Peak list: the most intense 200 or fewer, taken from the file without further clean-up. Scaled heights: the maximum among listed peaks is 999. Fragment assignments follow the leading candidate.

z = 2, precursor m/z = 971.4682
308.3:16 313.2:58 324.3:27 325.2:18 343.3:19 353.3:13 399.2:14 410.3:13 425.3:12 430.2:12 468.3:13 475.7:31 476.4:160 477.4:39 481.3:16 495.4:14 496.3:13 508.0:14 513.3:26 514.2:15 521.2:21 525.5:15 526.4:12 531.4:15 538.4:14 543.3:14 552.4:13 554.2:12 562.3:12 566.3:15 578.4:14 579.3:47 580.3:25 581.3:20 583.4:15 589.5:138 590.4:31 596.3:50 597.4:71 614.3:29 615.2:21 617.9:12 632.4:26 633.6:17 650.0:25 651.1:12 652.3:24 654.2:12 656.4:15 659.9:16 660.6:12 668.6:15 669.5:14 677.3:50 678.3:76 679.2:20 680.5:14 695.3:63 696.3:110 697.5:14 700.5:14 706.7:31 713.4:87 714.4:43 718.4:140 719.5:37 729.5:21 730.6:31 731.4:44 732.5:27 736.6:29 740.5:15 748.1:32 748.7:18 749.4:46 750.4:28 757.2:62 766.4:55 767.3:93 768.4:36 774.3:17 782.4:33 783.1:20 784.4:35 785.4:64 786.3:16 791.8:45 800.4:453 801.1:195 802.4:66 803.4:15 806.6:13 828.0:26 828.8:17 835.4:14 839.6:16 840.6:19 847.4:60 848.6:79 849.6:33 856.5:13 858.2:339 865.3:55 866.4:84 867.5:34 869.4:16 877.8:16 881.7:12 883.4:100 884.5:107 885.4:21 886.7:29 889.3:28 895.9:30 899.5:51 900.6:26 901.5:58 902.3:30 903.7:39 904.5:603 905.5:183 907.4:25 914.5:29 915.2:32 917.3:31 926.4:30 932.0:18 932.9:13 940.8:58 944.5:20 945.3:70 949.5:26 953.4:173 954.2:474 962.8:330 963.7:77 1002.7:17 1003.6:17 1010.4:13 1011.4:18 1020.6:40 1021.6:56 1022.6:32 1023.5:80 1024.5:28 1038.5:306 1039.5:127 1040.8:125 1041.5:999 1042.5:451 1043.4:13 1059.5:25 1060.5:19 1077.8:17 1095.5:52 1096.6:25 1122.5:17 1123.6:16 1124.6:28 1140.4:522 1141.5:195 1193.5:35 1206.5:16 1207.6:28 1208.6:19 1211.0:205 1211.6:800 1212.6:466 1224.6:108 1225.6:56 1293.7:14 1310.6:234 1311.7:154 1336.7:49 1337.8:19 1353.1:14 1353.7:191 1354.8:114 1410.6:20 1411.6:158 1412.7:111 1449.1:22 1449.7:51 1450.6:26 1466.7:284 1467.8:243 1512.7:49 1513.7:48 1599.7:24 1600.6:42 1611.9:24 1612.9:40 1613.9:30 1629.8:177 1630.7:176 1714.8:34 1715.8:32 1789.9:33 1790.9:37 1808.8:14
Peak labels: y2 +C(cam)K(+6) = 313.2, y3 +Y = 476.4, y4 +I = 589.5, y5 +E = 718.4, y6 +E = 847.4, y7 +G = 904.5, y8 +H = 1041.5, y9 +V = 1140.4, y10 +A = 1211.6, y11 +V = 1310.6, y12 +T = 1411.6, y13 +T = 1512.7, y14 +S = 1599.7, y14 2+ = 800.4, y15 +D = 1714.8, y15 2+ = 858.2, b6 = 632.4, b7 +V = 731.4, b8 +A = 802.4, b9 +V = 901.5, b10 +H = 1038.5, b11 +G = 1095.5, b12 +E = 1224.6, b13 +E = 1353.7, b14 +I = 1466.7, b15 +Y = 1629.8, b16 +C(cam) = 1789.9, y8-H2O = 1023.5, y10-H2O = 1193.5, b5-H2O = 513.3, b6-H2O = 614.3, b7-H2O = 713.4, b8-H2O = 784.4, b8-NH3 = 785.4, b9-H2O = 883.4, b9-NH3 = 884.5, b10-H2O = 1020.6, b10-NH3 = 1021.6, b12-NH3 = 1207.6, b13-NH3 = 1336.7, b14-NH3 = 1449.7, b15-H2O = 1611.9, b15-NH3 = 1612.9, parent-H2O 2+ = 962.8, y3 isotope = 477.4, y4 isotope = 590.4, y5 isotope = 719.5, b7 isotope = 732.5, b8-NH3 isotope = 786.3, b8 isotope = 803.4, b9-NH3 isotope = 885.4, b9 isotope = 902.3, y7 isotope = 905.5, b10-NH3 isotope = 1022.6, b10 isotope = 1039.5, y8 isotope = 1042.5, b11 isotope = 1096.6, y9 isotope = 1141.5, b12-NH3 isotope = 1208.6, y10 isotope = 1212.6, b12 isotope = 1225.6, y11 isotope = 1311.7, b13-NH3 isotope = 1337.8, b13 isotope = 1354.8, y12 isotope = 1412.7, b14-NH3 isotope = 1450.6, b14 isotope = 1467.8, y13 isotope = 1513.7, b15-NH3 isotope = 1613.9, b15 isotope = 1630.7, y15 isotope = 1715.8, b16 isotope = 1790.9
Plausible peptides:
1) NLDSTTVAVHGEEIYC(cam)K(+6), probability 0.99
PTMs: carbamidomethylation on C16 and a heavy SILAC label on K17 | Calculated monoisotopic mass: 1940.9245 Da | Mass error: -1.4 ppm | Cleavages seen: 15 of 16 | From protein: Cysteine and glycine-rich protein 1 (Csrp1, P97315) | Position in protein: 43-59

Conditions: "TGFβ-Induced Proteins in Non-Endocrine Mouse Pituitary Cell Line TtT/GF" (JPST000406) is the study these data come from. Organism: Mus musculus. Experimental condition: strain: TtT/GF; material: cultured cells; silac mix: vehicle (light) and SB431542 TGFβ receptor I inhibitor (heavy); fraction: fraction 4. The proteins were cleaved with trypsin. Instrument | LTQ Orbitrap. Low-resolution MS/MS; allow 0.5 m/z on fragment masses.